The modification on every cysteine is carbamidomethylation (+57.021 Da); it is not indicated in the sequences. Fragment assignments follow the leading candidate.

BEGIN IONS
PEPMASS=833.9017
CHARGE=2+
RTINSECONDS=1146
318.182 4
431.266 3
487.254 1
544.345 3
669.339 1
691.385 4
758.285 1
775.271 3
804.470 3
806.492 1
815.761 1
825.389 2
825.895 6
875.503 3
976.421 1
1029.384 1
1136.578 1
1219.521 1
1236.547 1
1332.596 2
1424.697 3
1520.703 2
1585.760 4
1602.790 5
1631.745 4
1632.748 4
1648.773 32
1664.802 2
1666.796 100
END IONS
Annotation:
318.182  y3 +GNK
431.266  y4 +I
544.345  y5 +L
691.385  y6 +M(ox)
804.470  y7 +I
875.503  y8 +A
1136.578  y10 +NM(ox)
669.339  y12(2+) +NS
1424.697  y13 +S
976.421  b9
1236.547  b11 +M(ox)L
1520.703  b14 +IGN
775.271  b7-NH3
1219.521  b11-NH3
1332.596  b12-NH3
825.389  precursor-NH3(2+)
1666.796  precursor
Best candidate: QNSNSNM(ox)AIM(ox)LIGNK 0.99
Precursor error: +4.4 ppm | Explained intensity: 68% | Taxon: Phytophthora nicotianae

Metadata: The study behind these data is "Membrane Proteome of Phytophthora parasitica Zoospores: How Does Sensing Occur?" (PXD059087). organism=Phytophthora nicotianae. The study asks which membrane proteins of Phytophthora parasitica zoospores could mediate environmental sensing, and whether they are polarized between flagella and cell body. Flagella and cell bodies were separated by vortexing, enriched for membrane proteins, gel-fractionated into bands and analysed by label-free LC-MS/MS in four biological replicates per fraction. Experimental condition: material: zoospore flagella membrane fraction; time: zoospore stage; medium: V8 liquid medium, then 2% water agar for 7 days, zoospores released in water; extract: membrane-enriched (Mem-PER), SDS-PAGE gel band in-gel tryptic digest. Proteins were proteolysed with trypsin. The data come from timsTOF Pro.